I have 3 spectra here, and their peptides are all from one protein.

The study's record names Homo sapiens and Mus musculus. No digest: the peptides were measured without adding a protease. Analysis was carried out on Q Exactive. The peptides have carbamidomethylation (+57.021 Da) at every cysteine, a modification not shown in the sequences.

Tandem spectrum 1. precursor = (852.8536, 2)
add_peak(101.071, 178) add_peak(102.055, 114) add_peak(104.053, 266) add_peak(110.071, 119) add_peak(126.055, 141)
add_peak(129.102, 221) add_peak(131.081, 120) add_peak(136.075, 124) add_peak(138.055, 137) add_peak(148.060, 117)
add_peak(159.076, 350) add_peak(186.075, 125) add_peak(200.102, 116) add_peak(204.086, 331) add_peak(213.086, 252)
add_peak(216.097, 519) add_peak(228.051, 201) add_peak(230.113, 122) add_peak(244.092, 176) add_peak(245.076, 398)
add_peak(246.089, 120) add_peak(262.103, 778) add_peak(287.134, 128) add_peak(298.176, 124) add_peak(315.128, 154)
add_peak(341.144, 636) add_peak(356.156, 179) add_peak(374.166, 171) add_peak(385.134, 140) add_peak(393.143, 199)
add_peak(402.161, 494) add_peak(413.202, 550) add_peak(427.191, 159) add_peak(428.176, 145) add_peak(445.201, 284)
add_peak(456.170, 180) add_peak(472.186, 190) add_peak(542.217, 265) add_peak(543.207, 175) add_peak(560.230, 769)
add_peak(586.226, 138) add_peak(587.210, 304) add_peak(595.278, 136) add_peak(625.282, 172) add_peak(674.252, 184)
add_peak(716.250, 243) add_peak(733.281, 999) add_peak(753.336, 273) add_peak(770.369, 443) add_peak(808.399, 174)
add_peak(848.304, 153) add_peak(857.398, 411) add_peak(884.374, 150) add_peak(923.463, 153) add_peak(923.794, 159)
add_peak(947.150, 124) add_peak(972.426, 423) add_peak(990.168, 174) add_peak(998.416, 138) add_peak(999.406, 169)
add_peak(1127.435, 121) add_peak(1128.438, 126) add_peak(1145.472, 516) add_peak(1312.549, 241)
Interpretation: SASQADPLSDPDQMNE (99%)
Explained peaks:
  733.281 y6
  262.103 y2
  560.230 b6
  341.144 PDQ internal
  413.202 DPLS internal
  216.097 SQ internal
  1145.472 y10
  402.161 SQAD internal
  770.369 b8
  972.426 b10
  857.398 b9
  245.076 y2-NH3
  159.076 b2
  445.201 b5
  753.336 b8-NH3
  104.053 M immonium
  542.217 b6-H2O
  213.086 DP internal
  716.250 y6-NH3
  393.143 y3
  472.186 PDQM internal
  456.170 DPDQ internal
  356.156 b4-H2O
  101.071 Q immonium
  244.092 y2-H2O
  543.207 b6-NH3
  625.282 PLSDPD internal
  374.166 b4
  427.191 b5-H2O
  315.128 QAD internal
  848.304 y7
  428.176 b5-NH3
  586.226 PDQMN internal
  287.134 ASQ internal
  298.176 PLS internal
  131.081 a2
  246.089 MN internal
  148.060 y1
  200.102 QA internal
  102.055 E immonium

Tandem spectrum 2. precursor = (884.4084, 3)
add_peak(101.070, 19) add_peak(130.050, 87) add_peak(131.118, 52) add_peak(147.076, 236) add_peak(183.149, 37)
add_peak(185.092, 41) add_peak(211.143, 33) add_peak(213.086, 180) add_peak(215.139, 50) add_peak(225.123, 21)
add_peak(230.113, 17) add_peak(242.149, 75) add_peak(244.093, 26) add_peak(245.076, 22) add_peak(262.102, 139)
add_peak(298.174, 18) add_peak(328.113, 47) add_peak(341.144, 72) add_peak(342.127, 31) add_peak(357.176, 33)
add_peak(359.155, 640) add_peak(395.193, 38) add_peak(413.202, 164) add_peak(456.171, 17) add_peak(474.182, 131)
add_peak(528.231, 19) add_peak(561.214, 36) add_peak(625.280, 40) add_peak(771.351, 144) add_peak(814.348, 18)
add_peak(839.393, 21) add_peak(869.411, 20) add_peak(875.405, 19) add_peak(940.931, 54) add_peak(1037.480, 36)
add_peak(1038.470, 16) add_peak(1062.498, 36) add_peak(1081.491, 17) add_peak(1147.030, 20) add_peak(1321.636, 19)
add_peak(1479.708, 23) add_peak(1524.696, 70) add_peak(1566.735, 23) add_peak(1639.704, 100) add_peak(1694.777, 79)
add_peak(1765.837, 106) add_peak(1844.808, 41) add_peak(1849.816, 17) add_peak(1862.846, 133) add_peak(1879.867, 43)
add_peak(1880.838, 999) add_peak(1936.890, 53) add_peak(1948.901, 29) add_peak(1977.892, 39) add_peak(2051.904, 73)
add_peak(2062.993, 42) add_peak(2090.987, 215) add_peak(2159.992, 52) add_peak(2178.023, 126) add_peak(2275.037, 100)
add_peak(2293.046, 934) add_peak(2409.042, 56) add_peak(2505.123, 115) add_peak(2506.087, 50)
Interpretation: LQDTEEKSRSFSASQADPLSDPDQ (99%)
Explained peaks:
  1880.838 b17
  2293.046 b21
  359.155 y3
  147.076 y1
  2090.987 b19
  213.086 DP internal
  413.202 DPLS internal
  771.351 y7
  262.102 y2
  1862.846 b17-H2O
  474.182 y4
  2178.023 b20
  2505.123 b23
  1765.837 b16
  2275.037 b21-H2O
  130.050 y1-NH3
  1694.777 b15
  242.149 b2
  341.144 y3-H2O
  940.931 b17++
  2159.992 b20-H2O
  328.113 DPD internal
  2062.993 a19
  185.092 DP-CO internal
  625.280 PLSDPD internal
  1977.892 b18
  183.149 PL-CO internal
  561.214 y5
  1037.480 b19-NH3++
  211.143 PL internal
  357.176 b3
  342.127 y3-NH3
  244.093 y2-H2O
  1566.735 b14
  1479.708 b13
  245.076 y2-NH3
  225.123 b2-NH3
  839.393 b15-NH3++
  1147.030 b21++
  1321.636 b11
  101.070 Q immonium
  298.174 PLS internal
  456.171 y4-H2O

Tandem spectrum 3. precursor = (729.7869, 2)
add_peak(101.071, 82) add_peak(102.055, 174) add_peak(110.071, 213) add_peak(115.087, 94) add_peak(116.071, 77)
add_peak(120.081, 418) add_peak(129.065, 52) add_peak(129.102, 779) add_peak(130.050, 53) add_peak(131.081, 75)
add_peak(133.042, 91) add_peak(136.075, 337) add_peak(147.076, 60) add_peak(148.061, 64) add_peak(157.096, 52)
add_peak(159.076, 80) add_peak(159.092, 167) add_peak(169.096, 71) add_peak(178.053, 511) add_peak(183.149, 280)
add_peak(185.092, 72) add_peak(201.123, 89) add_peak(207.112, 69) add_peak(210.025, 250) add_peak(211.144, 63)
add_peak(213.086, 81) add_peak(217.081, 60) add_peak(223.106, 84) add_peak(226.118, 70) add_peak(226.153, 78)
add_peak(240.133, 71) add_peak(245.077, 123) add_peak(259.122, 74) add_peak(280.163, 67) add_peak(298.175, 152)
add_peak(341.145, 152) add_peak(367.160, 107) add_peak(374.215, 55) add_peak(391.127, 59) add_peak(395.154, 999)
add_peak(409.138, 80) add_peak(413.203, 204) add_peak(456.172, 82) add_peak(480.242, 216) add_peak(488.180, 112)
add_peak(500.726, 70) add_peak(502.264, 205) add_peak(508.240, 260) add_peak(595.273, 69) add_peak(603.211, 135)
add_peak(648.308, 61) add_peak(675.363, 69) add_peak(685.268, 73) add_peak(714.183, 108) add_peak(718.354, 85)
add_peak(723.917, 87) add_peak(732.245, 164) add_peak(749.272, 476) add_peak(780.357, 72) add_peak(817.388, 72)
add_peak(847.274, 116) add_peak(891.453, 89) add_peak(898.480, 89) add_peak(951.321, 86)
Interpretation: [Gln->pyro-Glu]-QADPLSDPDQM[Oxidation]NE (98%)
Explained peaks:
  395.154 b4
  749.272 y6
  508.240 b5
  480.242 a5
  413.203 DPLS internal
  102.055 E immonium
  732.245 y6-NH3
  298.175 PLS internal
  341.145 PDQ internal
  245.077 y2-NH3
  847.274 y7-NH3
  488.180 PDQM[Oxidation] internal
  367.160 a4
  951.321 y8
  101.071 Q immonium
  456.172 DPDQ internal
  409.138 y3
  595.273 b6
  280.163 PLS-H2O internal
  148.061 y1
  391.127 y3-H2O
  130.050 y1-H2O

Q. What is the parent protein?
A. Pro-glucagon (GCG, P01275, Homo sapiens).

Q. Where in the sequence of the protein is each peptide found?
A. LQDTEEKSRSFSASQADPLSDPDQ (23-46), SASQADPLSDPDQMNE (34-49), QADPLSDPDQMNE (37-49).

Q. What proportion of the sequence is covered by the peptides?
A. 27 of 180 residues covered (15%).